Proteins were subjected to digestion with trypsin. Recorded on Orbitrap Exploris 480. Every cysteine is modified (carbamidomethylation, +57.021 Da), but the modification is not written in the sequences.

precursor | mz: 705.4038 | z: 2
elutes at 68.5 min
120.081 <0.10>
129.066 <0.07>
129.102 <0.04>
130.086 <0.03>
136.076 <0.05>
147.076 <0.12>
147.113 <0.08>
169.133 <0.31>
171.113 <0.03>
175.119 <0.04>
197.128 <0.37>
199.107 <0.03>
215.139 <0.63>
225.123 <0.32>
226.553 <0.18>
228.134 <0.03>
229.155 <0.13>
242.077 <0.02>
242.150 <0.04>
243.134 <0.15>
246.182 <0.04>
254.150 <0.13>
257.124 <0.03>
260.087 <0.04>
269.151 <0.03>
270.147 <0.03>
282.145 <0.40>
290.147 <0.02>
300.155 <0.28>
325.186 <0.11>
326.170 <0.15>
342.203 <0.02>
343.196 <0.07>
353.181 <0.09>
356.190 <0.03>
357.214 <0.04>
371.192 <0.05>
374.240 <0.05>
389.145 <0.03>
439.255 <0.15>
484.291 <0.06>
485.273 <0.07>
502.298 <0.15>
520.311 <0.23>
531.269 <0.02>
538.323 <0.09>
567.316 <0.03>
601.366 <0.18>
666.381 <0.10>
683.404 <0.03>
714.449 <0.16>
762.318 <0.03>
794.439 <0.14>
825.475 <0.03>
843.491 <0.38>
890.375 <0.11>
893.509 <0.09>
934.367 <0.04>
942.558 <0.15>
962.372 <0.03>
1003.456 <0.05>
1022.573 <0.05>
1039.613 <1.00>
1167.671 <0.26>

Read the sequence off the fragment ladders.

Charge 2+ and m/z 705.4038 put the neutral mass of the precursor at 1408.793 Da.

y ions, from the C-terminus, starting at water plus a proton (19.018):
y1 147.113: +128.095 = K
y2 246.182: +99.069 = V
y3 374.240: +128.058 = Q
y4 502.298: +128.058 = Q
y5 601.366: +99.068 = V
y6 714.449: +113.083 = L/I
y7 843.491: +129.042 = E
y8 942.558: +99.067 = V
y9 1039.613: +97.055 = P
y? 1167.671: +128.058 = possibly Q, or A + G
From the last y ion to the whole peptide (MH+): 242.13 = possibly E + L/I, or K + N

Here is the b series, read from the N-terminus and starting from a proton (1.007):
b2 243.134: +242.127 = possibly E + L/I, or K + N
b3 300.155: +57.021 = G
b4 371.192: +71.037 = A
b6 567.316: +196.124 = possibly P + V

From these steps alone: <gap 242.127>GAPVELVQQVK. Read L as L or I.

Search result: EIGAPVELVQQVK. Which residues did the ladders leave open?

- EI: calculated 242.127, observed 242.127
Total: 1408.793 Da calculated, 1408.793 Da from the precursor.

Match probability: 99%
Explained peaks:
* 129.066 = int(GA)
* 129.102 = y1-H2O
* 130.086 = y1-NH3
* 147.113 = y1
* 169.133 = int(PV-CO)
* 171.113 = int(IG)
* 197.128 = int(PV)
* 215.139 = a2
* 225.123 = b2-H2O
* 228.134 = int(VQ)
* 229.155 = y2-NH3
* 242.150 = int(IGA)
* 243.134 = b2
* 246.182 = y2
* 257.124 = int(QQ)
* 282.145 = b3-H2O
* 300.155 = b3
* 325.186 = int(GAPV)
* 326.170 = int(PVE)
* 342.203 = int(VEL)
* 343.196 = a4
* 353.181 = b4-H2O
* 356.190 = int(VQQ)
* 357.214 = y3-NH3
* 371.192 = b4
* 374.240 = y3
* 439.255 = int(PVEL)
* 485.273 = y4-NH3
* 502.298 = y4
* 520.311 = y9++
* 538.323 = int(PVELV)
* 567.316 = b6
* 601.366 = y5
* 666.381 = int(PVELVQ)
* 714.449 = y6
* 825.475 = y7-H2O
* 843.491 = y7
* 942.558 = y8
* 1039.613 = y9
* 1167.671 = y11